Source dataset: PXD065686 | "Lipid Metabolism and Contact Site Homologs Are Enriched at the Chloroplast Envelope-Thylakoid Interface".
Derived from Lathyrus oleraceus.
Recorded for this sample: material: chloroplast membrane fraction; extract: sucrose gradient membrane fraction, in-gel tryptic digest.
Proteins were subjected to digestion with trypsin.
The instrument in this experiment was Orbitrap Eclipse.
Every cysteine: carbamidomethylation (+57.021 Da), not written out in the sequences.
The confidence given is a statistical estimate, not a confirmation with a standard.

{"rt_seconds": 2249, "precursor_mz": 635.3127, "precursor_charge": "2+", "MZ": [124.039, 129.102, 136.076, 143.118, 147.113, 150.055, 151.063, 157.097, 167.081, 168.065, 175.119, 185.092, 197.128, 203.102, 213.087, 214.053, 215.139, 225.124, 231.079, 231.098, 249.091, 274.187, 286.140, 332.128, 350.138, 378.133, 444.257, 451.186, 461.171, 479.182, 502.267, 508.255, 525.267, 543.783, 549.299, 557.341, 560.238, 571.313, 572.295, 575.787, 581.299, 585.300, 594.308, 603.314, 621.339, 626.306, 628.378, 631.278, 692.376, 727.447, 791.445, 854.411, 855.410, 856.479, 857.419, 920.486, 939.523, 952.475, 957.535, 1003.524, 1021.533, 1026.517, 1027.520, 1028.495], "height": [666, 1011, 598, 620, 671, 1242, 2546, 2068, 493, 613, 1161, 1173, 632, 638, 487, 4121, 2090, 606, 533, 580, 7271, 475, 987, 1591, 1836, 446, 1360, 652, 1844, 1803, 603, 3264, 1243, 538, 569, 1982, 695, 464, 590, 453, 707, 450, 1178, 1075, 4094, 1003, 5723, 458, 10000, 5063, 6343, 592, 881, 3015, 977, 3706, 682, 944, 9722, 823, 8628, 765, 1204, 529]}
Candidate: TM[Oxidation]TEVALSM[Oxidation]VR
Match confidence: 99%
Alternative assignments: nothing close
Modifications: oxidation on M2 and oxidation on M9; Mass error: +0.3 ppm; Backbone bonds with an ion: 8 of 10; From protein: Uncharacterized protein (KIW84_076701, A0A9D4W0K0); Location: 221-231; Organism: Pisum sativum; Order not fixed by the main ion series: T1-M2, S8-M9
Peak identities: y1 at 175.119, b2-CH4SO at 185.092, int. TE-CO at 203.102, int. TE-H2O at 213.087, b2-H2O at 231.079, int. TE at 231.098, b2 at 249.091, y2 at 274.187, b3-CH4SO at 286.140, b3-H2O at 332.128, b3 at 350.138, int. M[Oxidation]TE at 378.133, y4-CH4SO at 444.257, a4 at 451.186, b4-H2O at 461.171, b4 at 479.182, y9-H2O 2+ at 502.267, y4 at 508.255, y5-CH4SO at 557.341, b5-H2O at 560.238, y10-H2O 2+ at 575.787, prec-CH4SO 2+ at 603.314, y5 at 621.339, prec-H2O 2+ at 626.306, y6-CH4SO at 628.378, b6-H2O at 631.278, y6 at 692.376, y7-CH4SO at 727.447, y7 at 791.445, y8 at 920.486, y9-CH4SO at 957.535, y9-H2O at 1003.524, y9 at 1021.533